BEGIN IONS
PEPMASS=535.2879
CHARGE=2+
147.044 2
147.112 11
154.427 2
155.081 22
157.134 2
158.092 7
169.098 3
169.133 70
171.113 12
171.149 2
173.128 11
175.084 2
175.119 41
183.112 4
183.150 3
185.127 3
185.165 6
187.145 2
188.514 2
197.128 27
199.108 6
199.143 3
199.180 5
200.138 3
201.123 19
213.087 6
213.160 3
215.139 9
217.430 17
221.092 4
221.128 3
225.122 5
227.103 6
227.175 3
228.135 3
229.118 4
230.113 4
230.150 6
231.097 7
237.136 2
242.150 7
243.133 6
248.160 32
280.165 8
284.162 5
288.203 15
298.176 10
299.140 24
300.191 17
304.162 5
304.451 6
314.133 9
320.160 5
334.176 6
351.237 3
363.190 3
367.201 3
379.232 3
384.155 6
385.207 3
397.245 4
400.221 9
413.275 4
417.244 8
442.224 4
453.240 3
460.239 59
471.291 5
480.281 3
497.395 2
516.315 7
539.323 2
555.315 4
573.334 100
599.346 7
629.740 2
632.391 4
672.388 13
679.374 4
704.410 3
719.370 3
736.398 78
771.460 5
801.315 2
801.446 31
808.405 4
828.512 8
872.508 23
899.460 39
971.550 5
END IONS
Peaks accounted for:
y1 175.119
y2 304.162
y3 417.244
y4 516.315
y5 573.334
y6 736.398
y7 899.460
b2 171.113
b3 334.176
y1-NH3 158.092
y3-NH3 400.221
y6-NH3 719.370
internal-YGV 320.160
internal-YYG 384.155
Leading candidate: GLYYGVLER - high
Formula: C50H76N12O14
Mass error: +0.8 ppm
Intensity explained: 33%
Bonds covered: 7 of 8
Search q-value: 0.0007
From protein: E3 ubiquitin ligase RNF121 (RNF121, Q9H920)
Position in protein: 186-194
Protein's organism: Homo sapiens
Measured neutral mass: 1068.561 Da
Specificity: one end was not made by the enzyme

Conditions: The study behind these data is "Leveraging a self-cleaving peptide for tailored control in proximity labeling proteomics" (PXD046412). The specimen is from Homo sapiens. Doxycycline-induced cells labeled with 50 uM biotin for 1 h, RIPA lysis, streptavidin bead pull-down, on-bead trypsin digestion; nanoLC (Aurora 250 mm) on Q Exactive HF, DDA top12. The sample: material: cells; extract: streptavidin pull-down of biotinylated proteins. Peptides were generated by digestion with trypsin. Instrument of acquisition: Q Exactive HF. Processing: isotope clusters collapsed and converted to charge 1; other peaks left as measured.